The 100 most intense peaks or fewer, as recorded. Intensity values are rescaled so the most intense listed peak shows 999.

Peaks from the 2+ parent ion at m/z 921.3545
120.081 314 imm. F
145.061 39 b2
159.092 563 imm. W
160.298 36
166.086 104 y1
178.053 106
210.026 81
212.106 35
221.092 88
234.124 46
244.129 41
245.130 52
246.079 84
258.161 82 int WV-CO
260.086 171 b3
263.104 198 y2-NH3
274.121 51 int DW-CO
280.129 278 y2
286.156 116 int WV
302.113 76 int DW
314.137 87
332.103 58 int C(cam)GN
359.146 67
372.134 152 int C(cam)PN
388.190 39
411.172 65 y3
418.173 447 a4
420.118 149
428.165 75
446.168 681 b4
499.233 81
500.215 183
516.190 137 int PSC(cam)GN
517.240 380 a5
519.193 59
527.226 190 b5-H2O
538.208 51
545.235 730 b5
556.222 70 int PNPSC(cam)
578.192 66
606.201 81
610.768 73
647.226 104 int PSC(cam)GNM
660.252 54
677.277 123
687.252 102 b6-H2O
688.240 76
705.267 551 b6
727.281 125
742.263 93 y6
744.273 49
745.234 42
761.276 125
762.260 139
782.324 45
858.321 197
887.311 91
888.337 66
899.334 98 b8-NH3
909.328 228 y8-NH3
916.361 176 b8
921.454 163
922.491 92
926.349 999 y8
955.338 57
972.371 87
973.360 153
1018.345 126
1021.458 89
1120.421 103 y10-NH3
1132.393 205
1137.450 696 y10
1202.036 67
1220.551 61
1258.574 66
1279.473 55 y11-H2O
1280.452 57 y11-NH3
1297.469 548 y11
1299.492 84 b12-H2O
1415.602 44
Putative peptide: SGDWVC(cam)PNPSC(cam)GNMNF
P(correct): 99%
Not ruled out: none
Modified residues: carbamidomethylation on C6 and carbamidomethylation on C11
Chemical formula: C76H108N22O26S3
Mass error: -1.2 ppm
Share of listed intensity explained: 69%
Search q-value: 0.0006
From protein: TATA-binding protein-associated factor 2N (TAF15, Q92804)
Location: 355-370
Protein's organism: Homo sapiens
Residues whose order the peaks leave open: S1-G2, P7-N8, P9-S10, C11-N13

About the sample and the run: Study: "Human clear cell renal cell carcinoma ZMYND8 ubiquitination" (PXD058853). The sample was sourced from Homo sapiens. The sample: strain: HEK293T; material: cell lysate immunoprecipitate; genotype: overexpression of tagged ZMYND8, ubiquitin and SPOP. Cleaved with trypsin. The data come from LTQ Orbitrap Elite. Where isotope peaks gave a fragment's charge, it was converted to its singly charged m/z.